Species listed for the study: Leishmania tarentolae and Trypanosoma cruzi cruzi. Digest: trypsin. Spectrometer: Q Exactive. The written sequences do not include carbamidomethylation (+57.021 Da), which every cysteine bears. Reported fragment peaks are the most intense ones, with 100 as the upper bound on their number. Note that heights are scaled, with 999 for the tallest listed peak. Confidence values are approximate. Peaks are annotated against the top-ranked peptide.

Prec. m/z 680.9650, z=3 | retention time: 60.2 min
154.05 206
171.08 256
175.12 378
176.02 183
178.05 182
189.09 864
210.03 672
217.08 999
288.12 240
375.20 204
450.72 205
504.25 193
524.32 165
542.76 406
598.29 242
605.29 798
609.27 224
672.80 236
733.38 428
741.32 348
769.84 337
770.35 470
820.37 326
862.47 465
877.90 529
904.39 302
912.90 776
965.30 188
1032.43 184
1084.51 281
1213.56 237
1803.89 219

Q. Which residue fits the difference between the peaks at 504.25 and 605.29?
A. A residue mass of 101.05, that of threonine (T), matches the observed gap of 101.04.

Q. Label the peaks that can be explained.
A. y1 (175.12) | y3 (375.20) | y4 (504.25) | y5 (605.29) | y6 (733.38) | y9 (1084.51) | y9 2+ (542.76) | y10 (1213.56) | y11 2+ (672.80) | y12 2+ (741.32) | y13 2+ (769.84) | y14 2+ (820.37) | y16 2+ (912.90) | b2 (217.08) | b3 (288.12) | y16-NH3 2+ (904.39) | a2 (189.09) | y13 2+ iso1 (770.35)

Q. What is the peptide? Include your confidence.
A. SEANTGHMEGYMKTEAER 99%